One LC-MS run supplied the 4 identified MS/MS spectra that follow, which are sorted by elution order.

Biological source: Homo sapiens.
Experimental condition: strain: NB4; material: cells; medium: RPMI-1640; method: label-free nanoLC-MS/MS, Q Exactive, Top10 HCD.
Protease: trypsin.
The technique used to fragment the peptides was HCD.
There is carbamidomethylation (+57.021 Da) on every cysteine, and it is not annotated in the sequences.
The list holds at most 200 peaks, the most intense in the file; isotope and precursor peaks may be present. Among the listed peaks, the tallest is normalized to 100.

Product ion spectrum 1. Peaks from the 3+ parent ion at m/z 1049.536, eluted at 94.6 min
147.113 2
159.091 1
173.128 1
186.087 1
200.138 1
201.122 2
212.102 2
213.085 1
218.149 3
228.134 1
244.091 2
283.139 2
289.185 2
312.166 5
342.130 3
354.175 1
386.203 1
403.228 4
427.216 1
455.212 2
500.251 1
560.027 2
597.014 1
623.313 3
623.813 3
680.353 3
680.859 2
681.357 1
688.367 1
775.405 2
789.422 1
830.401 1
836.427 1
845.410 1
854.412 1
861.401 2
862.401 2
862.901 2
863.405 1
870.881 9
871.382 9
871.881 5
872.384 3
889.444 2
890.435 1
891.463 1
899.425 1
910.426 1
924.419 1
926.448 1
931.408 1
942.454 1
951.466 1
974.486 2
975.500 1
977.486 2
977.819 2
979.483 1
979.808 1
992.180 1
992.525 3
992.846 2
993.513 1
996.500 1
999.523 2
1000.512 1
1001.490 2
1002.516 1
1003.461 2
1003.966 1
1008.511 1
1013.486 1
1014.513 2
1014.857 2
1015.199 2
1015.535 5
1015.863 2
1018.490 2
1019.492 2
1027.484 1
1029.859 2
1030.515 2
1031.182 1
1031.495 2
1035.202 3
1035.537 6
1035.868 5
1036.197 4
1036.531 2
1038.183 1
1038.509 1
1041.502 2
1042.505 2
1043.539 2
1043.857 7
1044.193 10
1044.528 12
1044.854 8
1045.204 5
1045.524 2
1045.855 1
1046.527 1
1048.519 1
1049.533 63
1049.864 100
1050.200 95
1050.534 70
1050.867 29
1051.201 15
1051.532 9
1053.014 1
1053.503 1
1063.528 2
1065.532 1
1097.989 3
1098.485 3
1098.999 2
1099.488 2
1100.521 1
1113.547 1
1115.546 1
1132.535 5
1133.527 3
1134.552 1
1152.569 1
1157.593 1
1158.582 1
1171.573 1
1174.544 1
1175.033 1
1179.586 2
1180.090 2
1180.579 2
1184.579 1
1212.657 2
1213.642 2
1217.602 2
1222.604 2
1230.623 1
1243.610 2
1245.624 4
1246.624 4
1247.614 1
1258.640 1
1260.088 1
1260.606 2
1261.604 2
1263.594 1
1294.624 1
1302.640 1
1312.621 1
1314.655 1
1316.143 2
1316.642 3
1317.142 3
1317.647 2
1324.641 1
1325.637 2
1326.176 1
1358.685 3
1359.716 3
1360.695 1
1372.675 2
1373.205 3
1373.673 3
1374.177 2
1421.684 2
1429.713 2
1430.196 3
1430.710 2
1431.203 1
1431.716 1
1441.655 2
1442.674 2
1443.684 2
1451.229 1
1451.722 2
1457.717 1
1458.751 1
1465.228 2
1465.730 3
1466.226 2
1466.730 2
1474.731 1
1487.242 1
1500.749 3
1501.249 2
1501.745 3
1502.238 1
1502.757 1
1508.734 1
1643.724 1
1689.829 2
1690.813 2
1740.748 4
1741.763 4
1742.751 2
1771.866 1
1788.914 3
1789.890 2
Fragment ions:
y_1	147.113
y_2	218.149
y_3	289.185
y_4	403.228
y_7	789.422
y_12	1359.716
y_12^2	680.353
y_13	1474.731
y_15	1689.829
y_15^2	845.410
y_16	1788.914
y_26^3	992.180
b_2	244.091
b_6	775.405
b_7	889.444
b_8	1018.490
b_9	1132.535
b_10	1245.624
b_10^2	623.313
b_11	1358.685
b_20^2	1179.586
b_22^2	1316.143
b_23^2	1372.675
b_24^2	1429.713
b_25^2	1465.228
b_26^2	1500.749
y_2-18	200.138
y_2-17	201.122
y_4-17	386.203
y_11-18	1212.657
y_11-17	1213.642
y_13-17	1457.717
y_16-17	1771.866
y_18-17^2	999.523
b_19-17^2	1113.547
prec-18^3	1043.539
prec-17^3	1043.857
prec^3	1049.533
b_10^2 iso1	623.813
y_12^2 iso1	680.859
y_12^2 iso2	681.357
b_8 iso1	1019.492
prec-17^3 iso1	1044.193
prec-17^3 iso2	1044.528
prec-17^3 iso3	1044.854
prec^3 iso1	1049.864
prec^3 iso2	1050.200
prec^3 iso3	1050.534
b_20^2 iso1	1180.090
b_10 iso1	1246.624
b_22^2 iso1	1316.642
b_22^2 iso2	1317.142
b_22^2 iso3	1317.647
b_25^2 iso1	1465.730
b_25^2 iso2	1466.226
b_25^2 iso3	1466.730
b_26^2 iso1	1501.249
b_26^2 iso2	1501.745
b_26^2 iso3	1502.238
Best match: (+43.01)-EAVRYINENLIVNTDELGRDCLINAAK (prob. 99%)
Intensity explained: 61%
Bonds covered: 17 of 26

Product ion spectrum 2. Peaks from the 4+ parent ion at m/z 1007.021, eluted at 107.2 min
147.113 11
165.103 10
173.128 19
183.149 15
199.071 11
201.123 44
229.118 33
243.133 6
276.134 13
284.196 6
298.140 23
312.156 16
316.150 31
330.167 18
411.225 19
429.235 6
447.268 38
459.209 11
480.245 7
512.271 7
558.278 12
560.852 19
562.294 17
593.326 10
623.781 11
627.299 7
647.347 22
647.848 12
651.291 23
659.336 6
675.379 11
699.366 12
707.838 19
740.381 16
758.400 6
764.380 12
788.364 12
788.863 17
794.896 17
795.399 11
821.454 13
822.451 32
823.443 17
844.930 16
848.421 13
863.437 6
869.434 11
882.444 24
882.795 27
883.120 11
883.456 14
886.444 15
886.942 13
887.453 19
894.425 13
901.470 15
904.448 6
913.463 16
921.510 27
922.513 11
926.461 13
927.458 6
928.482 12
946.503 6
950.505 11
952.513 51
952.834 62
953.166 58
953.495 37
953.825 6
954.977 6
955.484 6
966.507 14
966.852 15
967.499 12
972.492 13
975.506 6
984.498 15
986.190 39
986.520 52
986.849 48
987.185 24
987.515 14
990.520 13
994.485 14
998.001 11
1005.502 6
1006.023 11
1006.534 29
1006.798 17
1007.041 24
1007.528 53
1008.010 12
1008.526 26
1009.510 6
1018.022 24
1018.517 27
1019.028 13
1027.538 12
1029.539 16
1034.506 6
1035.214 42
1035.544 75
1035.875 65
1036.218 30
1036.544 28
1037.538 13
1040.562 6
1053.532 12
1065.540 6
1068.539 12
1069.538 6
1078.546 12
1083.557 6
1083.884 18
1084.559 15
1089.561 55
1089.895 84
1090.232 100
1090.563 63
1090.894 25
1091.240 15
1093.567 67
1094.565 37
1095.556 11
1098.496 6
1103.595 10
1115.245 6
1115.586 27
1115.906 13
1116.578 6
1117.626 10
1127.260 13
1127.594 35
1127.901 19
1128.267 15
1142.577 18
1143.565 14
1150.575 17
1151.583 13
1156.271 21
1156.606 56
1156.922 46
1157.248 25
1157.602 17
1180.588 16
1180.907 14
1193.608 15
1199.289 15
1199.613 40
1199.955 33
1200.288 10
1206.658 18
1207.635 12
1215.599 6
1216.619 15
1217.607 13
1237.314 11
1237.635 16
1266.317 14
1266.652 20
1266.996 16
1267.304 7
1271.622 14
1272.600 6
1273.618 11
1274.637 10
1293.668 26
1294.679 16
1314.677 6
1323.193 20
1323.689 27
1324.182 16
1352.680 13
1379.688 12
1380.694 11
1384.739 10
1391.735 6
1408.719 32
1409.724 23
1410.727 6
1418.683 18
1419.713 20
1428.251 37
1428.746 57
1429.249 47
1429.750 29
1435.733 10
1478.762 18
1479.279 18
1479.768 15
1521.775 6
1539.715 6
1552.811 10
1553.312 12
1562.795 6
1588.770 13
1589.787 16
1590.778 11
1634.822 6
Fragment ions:
y_1	147.113
y_4	447.268
y_5	562.294
y_6	675.379
y_7	822.451
y_8	921.510
y_10	1093.567
y_11	1206.658
y_12	1293.668
y_12^2	647.347
y_13	1408.719
y_14	1521.775
y_16^2	848.421
y_19^2	1018.022
y_20^2	1053.532
y_24^2	1274.637
y_25^2	1323.193
y_25^3	882.444
y_27^2	1428.251
y_27^3	952.513
y_28^2	1478.762
y_28^3	986.190
y_29^3	1035.214
y_30^3	1089.561
y_31^3	1127.260
y_32^3	1156.271
y_33^3	1199.289
b_2	229.118
b_3	316.150
b_4	429.235
b_5	558.278
b_7	758.400
b_9	1068.539
b_12	1379.688
y_17-17^2	904.448
y_19-17^2	1009.510
y_25-17^2	1314.677
y_27-17^2	1419.713
b_3-18	298.140
b_4-18	411.225
b_6-18	627.299
b_7-18	740.381
b_16-17^2	887.453
b_21-17^2	1156.606
b_22-18^2	1199.613
a_2	201.123
int. LE	243.133
int. ESL-18	312.156
int. ESL	330.167
int. ESLE	459.209
y_12^2 iso1	647.848
y_8 iso1	922.513
y_28^3 iso1	986.520
y_28^3 iso2	986.849
y_28^3 iso3	987.185
y_19^2 iso1	1018.517
y_29^3 iso1	1035.544
y_29^3 iso2	1035.875
y_29^3 iso3	1036.218
b_9 iso1	1069.538
y_30^3 iso1	1089.895
y_30^3 iso2	1090.232
y_30^3 iso3	1090.563
y_10 iso1	1094.565
y_31^3 iso1	1127.594
y_12 iso1	1294.679
y_25^2 iso1	1323.689
y_25^2 iso2	1324.182
b_12 iso1	1380.694
y_13 iso1	1409.724
y_13 iso2	1410.727
y_27^2 iso1	1428.746
y_27^2 iso2	1429.249
y_27^2 iso3	1429.750
Best match: VESLESLYFTPIPARSQAPLESSLDSLGDVFLDSGRK picked at isotope +1 (prob. 90%)
Intensity explained: 52%
Bonds covered: 25 of 36

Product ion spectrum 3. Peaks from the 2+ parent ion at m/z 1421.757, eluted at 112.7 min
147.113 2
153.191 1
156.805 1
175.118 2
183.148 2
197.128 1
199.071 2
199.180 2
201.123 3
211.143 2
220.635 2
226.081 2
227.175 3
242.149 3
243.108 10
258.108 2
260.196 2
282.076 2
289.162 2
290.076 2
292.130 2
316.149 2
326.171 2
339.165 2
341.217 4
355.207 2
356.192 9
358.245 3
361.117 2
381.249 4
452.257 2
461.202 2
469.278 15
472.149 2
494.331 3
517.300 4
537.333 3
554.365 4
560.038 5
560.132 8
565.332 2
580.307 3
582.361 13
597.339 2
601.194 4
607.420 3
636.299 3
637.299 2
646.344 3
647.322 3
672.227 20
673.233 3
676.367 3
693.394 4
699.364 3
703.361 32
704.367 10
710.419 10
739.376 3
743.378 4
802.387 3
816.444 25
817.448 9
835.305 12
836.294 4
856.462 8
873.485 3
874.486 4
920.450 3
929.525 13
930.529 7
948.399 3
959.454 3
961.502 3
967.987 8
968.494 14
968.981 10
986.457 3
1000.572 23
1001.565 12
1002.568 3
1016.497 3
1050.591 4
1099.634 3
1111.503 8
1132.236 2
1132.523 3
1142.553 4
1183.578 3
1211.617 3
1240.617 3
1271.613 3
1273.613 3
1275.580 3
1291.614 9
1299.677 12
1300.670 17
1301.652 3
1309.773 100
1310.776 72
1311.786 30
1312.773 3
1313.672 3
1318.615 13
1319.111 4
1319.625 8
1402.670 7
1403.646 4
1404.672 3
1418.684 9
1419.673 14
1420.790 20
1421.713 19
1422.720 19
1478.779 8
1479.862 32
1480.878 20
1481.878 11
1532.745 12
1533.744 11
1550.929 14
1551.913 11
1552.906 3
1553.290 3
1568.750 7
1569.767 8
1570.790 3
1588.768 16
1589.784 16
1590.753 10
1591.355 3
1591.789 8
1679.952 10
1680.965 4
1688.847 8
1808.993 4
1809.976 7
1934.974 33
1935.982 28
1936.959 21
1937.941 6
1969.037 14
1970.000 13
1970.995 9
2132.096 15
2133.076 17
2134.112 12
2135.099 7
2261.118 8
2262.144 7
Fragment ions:
y_1	147.113
y_2	260.196
y_4	517.300
y_5	646.344
y_6	703.361
y_7	816.444
y_8	929.525
y_9	1000.572
y_10	1099.634
y_12	1309.773
y_14	1479.862
y_15	1550.929
y_16	1679.952
y_17	1808.993
y_18	1969.037
y_19	2132.096
b_2	227.175
b_3	341.217
b_4	469.278
b_5	582.361
b_6	710.419
b_7	873.485
b_10	1291.614
b_12	1419.673
b_13	1532.745
y_23-17^2	1299.677
b_4-17	452.257
b_5-17	565.332
b_6-17	693.394
b_7-17	856.462
b_8-17	1016.497
b_10-18	1273.613
a_2	199.180
a_5	554.365
int. IP-28	183.148
int. IP	211.143
int. QL	242.149
int. NQ	243.108
int. EQ	258.108
int. QY	292.130
int. LNQ	356.192
int. GIPL	381.249
int. PLVAI	494.331
int. PLVAII	607.420
y_6 iso1	704.367
y_7 iso1	817.448
b_7 iso1	874.486
y_8 iso1	930.529
y_12 iso1	1310.776
y_12 iso2	1311.786
y_14 iso1	1480.878
y_14 iso2	1481.878
b_13 iso1	1533.744
y_16 iso1	1680.965
Best match: LLNQLQYCEEAGIPLVAIIGEQELK picked at isotope +1 (prob. 90%)
Intensity explained: 50%
Bonds covered: 21 of 24

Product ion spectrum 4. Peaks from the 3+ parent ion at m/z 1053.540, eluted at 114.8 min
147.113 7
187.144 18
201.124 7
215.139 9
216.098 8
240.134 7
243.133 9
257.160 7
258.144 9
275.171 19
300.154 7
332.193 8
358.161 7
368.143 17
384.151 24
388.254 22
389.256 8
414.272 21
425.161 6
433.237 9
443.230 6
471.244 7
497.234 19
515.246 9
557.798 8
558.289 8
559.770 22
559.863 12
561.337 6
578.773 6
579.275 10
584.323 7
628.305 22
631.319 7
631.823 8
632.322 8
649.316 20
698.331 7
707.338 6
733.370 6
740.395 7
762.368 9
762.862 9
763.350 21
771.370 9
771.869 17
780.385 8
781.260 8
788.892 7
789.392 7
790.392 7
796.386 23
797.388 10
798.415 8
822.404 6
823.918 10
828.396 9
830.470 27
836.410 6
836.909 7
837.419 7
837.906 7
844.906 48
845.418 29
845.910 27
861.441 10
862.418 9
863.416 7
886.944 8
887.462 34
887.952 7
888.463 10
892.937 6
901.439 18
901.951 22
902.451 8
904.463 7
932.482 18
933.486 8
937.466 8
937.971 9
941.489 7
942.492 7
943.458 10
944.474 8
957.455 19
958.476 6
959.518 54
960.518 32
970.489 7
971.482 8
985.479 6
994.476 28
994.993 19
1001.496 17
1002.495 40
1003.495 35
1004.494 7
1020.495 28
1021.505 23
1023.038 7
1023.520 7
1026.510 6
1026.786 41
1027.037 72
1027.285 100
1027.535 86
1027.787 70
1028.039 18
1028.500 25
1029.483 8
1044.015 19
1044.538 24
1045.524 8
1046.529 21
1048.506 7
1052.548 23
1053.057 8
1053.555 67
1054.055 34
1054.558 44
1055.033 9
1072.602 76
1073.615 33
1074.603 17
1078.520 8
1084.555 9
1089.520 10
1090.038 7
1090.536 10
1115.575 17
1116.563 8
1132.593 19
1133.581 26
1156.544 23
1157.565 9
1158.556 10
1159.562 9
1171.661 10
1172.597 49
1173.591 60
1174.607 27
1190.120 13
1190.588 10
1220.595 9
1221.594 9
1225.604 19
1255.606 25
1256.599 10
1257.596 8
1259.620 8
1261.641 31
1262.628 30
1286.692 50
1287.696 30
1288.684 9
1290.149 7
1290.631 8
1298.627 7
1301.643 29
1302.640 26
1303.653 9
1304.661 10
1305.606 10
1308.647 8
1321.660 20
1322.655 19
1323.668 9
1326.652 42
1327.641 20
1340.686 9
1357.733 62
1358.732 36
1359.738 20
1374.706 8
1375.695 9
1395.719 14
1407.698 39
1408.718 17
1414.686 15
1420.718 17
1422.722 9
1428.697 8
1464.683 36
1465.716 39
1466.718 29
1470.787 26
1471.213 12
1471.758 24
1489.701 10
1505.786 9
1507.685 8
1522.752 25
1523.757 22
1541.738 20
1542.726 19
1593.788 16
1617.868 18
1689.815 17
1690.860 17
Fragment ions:
y_1	147.113
y_2	275.171
y_3	388.254
y_7	830.470
y_8	959.518
y_9	1072.602
y_10	1171.661
y_11	1286.692
y_12	1357.733
y_13	1470.787
y_14	1617.868
b_8	828.396
b_9	957.455
b_11	1156.544
b_11^2	578.773
b_12	1255.606
b_12^2	628.305
b_13	1326.652
b_14^2	707.338
b_15	1541.738
b_15^2	771.370
b_16^2	844.906
b_17^2	901.439
b_19^2	994.476
b_20^2	1044.015
y_2-18	257.160
y_2-17	258.144
y_8-18	941.489
y_8-17	942.492
y_12-17	1340.686
y_26-18^2	1375.695
b_13-18	1308.647
b_14-18^2	698.331
b_15-18^2	762.368
b_17-17^2	892.937
b_19-18^2	985.479
int. IAD	300.154
y_3 iso1	389.256
b_15^2 iso1	771.869
y_8 iso1	960.518
b_12 iso1	1256.599
b_12 iso2	1257.596
y_11 iso1	1287.696
y_12 iso1	1358.732
y_12 iso2	1359.738
Best match: FRSGPPGEEAQVASQFIADVIENSQIIQK (prob. 99%)
Intensity explained: 26%
Bonds covered: 17 of 28